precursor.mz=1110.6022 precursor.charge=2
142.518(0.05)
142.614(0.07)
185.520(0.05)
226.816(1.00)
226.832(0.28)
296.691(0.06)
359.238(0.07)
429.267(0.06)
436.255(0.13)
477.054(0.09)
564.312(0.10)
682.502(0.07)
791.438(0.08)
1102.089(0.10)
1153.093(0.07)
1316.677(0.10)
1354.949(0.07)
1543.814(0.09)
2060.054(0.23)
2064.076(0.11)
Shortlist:
1) [TMTpro]-MQLNITGNNVEITEALR	0.90
Precursor error: -0.3 ppm; Intensity explained: 23%; Bonds covered: 6 of 16; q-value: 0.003; Measured neutral mass: 2219.190 Da; Order taken from the database: T6-E14, A15-R17
Identified fragments: {"y3+": 359.238, "y12+": 1316.677, "y14+": 1543.814, "b1+": 436.255, "b2+": 564.312, "b4+": 791.438, "prec-NH3++": 1102.089}

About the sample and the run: The proteins had been digested by trypsin. The data come from Orbitrap Fusion Lumos.